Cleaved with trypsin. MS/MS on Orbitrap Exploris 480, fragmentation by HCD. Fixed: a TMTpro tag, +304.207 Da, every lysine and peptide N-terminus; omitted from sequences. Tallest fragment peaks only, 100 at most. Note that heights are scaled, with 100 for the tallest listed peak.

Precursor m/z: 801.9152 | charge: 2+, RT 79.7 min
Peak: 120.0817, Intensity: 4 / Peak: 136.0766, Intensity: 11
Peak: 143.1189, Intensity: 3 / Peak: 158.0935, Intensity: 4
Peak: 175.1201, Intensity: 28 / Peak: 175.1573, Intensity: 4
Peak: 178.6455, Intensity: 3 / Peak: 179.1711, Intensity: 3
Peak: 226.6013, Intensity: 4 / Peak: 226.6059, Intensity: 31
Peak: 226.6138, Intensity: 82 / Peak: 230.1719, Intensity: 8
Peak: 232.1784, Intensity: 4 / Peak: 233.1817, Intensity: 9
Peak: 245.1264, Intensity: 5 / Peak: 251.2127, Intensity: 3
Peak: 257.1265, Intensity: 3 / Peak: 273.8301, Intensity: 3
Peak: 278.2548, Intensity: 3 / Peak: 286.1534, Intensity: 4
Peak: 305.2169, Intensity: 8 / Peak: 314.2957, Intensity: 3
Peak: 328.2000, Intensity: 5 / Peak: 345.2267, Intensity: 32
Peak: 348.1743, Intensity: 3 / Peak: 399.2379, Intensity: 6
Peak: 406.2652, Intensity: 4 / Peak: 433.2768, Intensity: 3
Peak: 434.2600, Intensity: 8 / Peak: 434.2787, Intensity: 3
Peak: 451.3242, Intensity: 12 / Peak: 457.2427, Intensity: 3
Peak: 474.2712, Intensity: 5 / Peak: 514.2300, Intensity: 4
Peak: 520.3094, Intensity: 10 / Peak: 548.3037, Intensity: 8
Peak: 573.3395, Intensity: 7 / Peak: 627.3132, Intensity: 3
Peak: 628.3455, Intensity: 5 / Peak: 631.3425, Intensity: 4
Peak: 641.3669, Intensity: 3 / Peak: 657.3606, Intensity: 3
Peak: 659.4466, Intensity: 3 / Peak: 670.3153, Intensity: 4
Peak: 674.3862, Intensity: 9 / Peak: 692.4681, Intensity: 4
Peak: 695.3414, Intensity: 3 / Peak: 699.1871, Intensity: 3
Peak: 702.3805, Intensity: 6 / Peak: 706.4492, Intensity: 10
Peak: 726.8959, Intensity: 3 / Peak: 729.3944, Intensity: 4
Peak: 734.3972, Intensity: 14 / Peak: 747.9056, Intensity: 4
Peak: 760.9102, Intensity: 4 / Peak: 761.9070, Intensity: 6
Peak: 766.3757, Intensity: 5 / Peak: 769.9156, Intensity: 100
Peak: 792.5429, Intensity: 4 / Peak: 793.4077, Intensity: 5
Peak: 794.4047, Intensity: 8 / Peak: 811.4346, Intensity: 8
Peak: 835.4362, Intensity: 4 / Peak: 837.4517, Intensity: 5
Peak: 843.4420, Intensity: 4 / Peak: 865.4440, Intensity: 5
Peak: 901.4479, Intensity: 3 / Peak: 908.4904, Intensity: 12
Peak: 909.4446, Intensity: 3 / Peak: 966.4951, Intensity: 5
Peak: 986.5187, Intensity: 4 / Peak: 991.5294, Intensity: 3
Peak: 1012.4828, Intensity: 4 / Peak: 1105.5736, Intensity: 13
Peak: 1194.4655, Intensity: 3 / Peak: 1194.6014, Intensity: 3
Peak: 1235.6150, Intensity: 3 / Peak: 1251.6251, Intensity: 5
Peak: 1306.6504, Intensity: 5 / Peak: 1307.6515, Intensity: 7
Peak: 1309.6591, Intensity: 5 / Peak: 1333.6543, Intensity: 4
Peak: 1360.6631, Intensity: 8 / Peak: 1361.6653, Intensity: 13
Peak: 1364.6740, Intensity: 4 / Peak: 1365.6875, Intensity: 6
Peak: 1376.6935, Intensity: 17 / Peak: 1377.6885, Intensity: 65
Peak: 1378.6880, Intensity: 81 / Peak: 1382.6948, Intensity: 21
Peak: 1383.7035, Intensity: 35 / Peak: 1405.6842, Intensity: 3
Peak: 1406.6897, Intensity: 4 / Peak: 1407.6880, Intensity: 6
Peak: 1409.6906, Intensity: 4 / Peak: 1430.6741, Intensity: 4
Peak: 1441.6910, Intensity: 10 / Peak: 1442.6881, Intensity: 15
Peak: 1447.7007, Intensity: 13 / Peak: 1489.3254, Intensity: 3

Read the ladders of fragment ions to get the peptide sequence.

Neutral mass 1601.816 Da (precursor m/z 801.9152, 2+).

y series, C-terminal end first, starting from the mass of water plus a proton (19.018):
y1 175.1201: +156.1023 = R
y3 345.2267: +170.1066 = a gap that could be A + V, or G + L/I
y4 474.2712: +129.0445 = E
y5 573.3395: +99.0683 = V
y6 674.3862: +101.0467 = T
y7 837.4517: +163.0655 = Y
y8 908.4904: +71.0387 = A
Spacing between the final y ion and MH+: 694.33 = a gap (residues unknown)

Start at 1.007 (a proton) and follow the b series from the N-terminus:
b1 434.2600: +433.2527 = E with the terminal +304.21
b2 548.3037: +114.0437 = N
b3 695.3414: +147.0377 = M(+15.99)
b4 766.3757: +71.0343 = A

From these steps alone: ENM(+15.99)AYTVE[gap 170.1066]R.

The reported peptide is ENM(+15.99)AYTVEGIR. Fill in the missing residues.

170.1066 Da is GI, whose residues add up to 170.106.
Its calculated mass is 1601.804 Da, and the precursor gives 1601.816.

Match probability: 99%
Identified fragments: [(175.1201, "y1+"), (345.2267, "y3+"), (474.2712, "y4+"), (573.3395, "y5+"), (674.3862, "y6+"), (837.4517, "y7+"), (908.4904, "y8+"), (434.2600, "b1+"), (548.3037, "b2+"), (695.3414, "b3+"), (766.3757, "b4+"), (158.0935, "y1-NH3+"), (328.2000, "y3-NH3+"), (457.2427, "y4-NH3+"), (657.3606, "y6-NH3+"), (991.5294, "y9-CH4SO+"), (1105.5736, "y10-CH4SO+"), (631.3425, "b3-CH4SO+"), (702.3805, "b4-CH4SO+"), (865.4440, "b5-CH4SO+"), (966.4951, "b6-CH4SO+"), (1012.4828, "b6-H2O+"), (1194.6014, "b8-CH4SO+"), (1251.6251, "b9-CH4SO+"), (406.2652, "a1+"), (520.3094, "a2+"), (769.9156, "parent-CH4SO++"), (793.4077, "parent-NH3++"), (136.0766, "immonium Y"), (305.2169, "intact tag")]